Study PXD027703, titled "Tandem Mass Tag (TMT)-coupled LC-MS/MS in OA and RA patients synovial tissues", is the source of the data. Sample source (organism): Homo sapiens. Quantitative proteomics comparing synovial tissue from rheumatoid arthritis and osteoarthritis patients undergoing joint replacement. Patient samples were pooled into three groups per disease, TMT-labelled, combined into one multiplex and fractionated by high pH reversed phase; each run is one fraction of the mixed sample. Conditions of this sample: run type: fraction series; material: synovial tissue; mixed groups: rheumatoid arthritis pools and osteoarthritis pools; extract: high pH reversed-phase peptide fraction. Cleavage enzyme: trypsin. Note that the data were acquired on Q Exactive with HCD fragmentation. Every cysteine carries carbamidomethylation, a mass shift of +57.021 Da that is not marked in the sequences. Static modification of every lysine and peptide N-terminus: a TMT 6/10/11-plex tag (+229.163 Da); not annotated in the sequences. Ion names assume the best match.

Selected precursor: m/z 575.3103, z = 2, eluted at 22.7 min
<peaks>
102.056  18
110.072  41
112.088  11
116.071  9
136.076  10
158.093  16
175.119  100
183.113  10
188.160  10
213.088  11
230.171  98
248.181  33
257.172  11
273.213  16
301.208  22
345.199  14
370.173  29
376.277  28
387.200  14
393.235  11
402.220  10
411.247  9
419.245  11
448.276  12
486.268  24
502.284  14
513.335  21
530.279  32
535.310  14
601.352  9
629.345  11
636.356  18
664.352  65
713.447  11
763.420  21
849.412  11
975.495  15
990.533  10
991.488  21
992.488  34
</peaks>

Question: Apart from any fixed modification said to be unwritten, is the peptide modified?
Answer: No modification to report.

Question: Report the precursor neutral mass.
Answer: It is 1148.606 Da, since (m/z − 1.00728) × 2 gives that value.

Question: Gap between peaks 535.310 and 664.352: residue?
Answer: They sit 129.042 apart, and that matches glutamate (E) (residue mass 129.043).

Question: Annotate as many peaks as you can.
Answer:
m/z 175.119: y1 +R
m/z 387.200: y3 +PD
m/z 486.268: y4 +V
m/z 849.412: y7 +FSE
m/z 301.208: b1 +A
m/z 448.276: b2 +F
m/z 535.310: b3 +S
m/z 664.352: b4 +E
m/z 763.420: b5 +V
m/z 975.495: b7 +PD
m/z 158.093: y1-NH3
m/z 370.173: y3-NH3
m/z 273.213: a1
m/z 636.356: a4
m/z 213.088: PD internal
m/z 102.056: immonium E
m/z 112.088: immonium R-NH3
m/z 230.171: intact tag

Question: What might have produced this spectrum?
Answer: AFSEVPDR
Certainty: 99%

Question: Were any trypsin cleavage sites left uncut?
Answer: None.